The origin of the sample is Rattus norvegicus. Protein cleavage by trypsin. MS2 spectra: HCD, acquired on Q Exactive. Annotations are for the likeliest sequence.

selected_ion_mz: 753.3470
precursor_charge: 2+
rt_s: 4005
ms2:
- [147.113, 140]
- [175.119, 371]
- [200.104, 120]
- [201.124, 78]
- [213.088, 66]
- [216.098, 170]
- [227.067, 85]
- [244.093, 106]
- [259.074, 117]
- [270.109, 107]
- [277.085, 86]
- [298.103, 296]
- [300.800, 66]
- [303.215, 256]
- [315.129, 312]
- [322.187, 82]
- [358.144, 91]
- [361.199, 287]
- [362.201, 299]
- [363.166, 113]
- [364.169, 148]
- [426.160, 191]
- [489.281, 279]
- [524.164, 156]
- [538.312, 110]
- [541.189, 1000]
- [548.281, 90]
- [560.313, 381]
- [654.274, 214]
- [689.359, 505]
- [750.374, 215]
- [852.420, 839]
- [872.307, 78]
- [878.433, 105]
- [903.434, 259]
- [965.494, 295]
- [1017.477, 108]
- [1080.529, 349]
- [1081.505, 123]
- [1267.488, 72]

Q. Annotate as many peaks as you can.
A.
y(1) 175.119
internal AQ 200.104
internal QD-CO 216.098
b(2) 227.067
internal QD 244.093
a(3) 270.109
b(3) 298.103
y(2) 303.215
internal DAQ 315.129
b(4) 426.160
y(4) 489.281
b(5)-NH3 524.164
b(5) 541.189
y(5) 560.313
b(6) 654.274
y(6) 689.359
y(7) 852.420
y(8) 965.494
y(9) 1080.529

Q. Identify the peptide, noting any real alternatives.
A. (pyro)-QDAQDLYEAGEKR
Est. probability: 99%

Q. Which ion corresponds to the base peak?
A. The peak at m/z 541.189 comes from b(5), that is, the first 5 residues (QDAQD), charge 1+.